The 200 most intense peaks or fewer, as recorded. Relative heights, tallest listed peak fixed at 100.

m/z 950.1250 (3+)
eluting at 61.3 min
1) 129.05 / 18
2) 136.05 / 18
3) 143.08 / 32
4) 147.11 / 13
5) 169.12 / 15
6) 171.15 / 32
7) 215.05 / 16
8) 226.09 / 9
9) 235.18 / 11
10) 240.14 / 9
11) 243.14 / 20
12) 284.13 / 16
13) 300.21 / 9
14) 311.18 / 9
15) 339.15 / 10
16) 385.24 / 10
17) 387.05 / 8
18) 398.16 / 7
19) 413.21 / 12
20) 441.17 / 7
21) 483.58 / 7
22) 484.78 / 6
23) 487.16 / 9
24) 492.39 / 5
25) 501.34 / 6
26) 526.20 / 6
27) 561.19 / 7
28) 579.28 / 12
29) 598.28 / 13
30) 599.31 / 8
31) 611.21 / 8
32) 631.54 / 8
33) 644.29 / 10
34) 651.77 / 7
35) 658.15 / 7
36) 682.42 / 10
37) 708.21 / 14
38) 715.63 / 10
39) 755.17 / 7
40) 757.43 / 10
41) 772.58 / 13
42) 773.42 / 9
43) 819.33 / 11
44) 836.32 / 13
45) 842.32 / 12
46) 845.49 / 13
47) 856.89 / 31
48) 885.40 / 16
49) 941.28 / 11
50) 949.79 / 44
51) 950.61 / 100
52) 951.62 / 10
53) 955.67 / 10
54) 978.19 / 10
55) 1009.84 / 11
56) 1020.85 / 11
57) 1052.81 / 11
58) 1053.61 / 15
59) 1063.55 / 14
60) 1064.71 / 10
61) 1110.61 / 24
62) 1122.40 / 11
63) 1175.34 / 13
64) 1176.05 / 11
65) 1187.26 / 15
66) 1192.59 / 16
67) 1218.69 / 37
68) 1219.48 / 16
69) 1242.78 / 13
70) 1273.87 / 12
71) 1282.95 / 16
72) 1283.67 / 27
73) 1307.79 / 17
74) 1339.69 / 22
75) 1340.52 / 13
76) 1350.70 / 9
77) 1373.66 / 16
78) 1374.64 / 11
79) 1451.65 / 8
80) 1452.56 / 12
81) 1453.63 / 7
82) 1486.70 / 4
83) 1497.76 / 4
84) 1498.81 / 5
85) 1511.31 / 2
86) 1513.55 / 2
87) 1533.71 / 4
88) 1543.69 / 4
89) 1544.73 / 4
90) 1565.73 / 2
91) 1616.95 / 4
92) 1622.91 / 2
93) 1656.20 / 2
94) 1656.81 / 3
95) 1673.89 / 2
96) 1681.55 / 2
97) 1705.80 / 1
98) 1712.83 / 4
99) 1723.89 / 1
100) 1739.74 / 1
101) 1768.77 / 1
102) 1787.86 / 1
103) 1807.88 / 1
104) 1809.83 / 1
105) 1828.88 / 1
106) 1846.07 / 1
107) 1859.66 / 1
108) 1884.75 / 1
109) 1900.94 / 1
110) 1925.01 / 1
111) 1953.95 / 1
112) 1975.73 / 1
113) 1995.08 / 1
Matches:
1) AVIESEN[+0.9840]SAERDQLLENLQEGM[+15.9949]EVK	0.65
2) AVIESENSAERDQ[+0.9840]LLENLQEGM[+15.9949]EVK	0.20
The doubt is over which residue is modified.
Peak identities (top candidate):
y(21)++ 1218.69
a(2)+ 143.08
b(2)+ 171.15
y(19)++ 1110.61
y(23)++ 1339.69
y(1)-H2O+ 129.05
y(10)+ 1192.59
b(3)+ 284.13
y(22)++ 1282.95
y(9)+ 1063.55
y(6)+ 708.21
y(20)++ 1175.34
y(1)+ 147.11
b(14)++ 772.58
y(7)+ 836.32
y(5)+ 579.28
b(4)+ 413.21
y(17)++ 1009.84
y(18)++ 1052.81
y(7)-NH3+ 819.33
y(9)+ M+1 1064.71
a(4)+ 385.24
b(6)-H2O+ 611.21
b(12)++ 651.77
y(5)-H2O+ 561.19
b(14)+ 1543.69
b(15)+ 1656.81
b(16)-NH3+ 1768.77

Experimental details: Proteolysis: trypsin. Recorded with HCD fragmentation (instrument: Orbitrap Fusion). Expect fragment mass errors of up to 0.5 m/z.